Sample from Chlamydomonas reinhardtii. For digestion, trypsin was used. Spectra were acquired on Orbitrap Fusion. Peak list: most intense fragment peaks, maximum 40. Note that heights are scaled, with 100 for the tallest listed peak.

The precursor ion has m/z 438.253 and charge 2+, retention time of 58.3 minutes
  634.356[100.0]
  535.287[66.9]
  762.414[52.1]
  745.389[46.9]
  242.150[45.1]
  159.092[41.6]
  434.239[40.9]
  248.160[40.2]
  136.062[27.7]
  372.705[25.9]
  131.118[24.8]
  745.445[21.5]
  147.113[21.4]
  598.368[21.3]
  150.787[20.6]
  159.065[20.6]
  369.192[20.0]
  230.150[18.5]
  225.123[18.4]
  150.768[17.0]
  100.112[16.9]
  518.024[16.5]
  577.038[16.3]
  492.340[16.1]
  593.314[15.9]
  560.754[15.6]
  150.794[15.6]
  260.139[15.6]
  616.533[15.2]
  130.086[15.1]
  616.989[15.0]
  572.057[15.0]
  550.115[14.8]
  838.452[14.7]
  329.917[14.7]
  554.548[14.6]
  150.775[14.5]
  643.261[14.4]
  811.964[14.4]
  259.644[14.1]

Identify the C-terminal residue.
K (lysine).

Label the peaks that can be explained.
147.11: y(1) +K
248.16: y(2) +T
434.24: y(3) +W
535.29: y(4) +T
634.36: y(5) +V
762.41: y(6) +Q
242.15: b(2) +IQ
130.09: y(1)-NH3
230.15: y(2)-H2O
745.39: y(6)-NH3
372.71: y(6)-H2O 2+
225.12: b(2)-NH3
159.09: W immonium

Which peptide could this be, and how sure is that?
IQVTWTK
Posterior probability: 99%
Close rivals: none found

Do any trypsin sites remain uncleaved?
Missed sites: 0.

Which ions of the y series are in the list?
y1, y2, y3, y4, y5 and y6.

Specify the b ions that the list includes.
b2.

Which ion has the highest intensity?
The ion observed at m/z 634.356 is y(5). It represents the last 5 residues (VTWTK), charge 1+.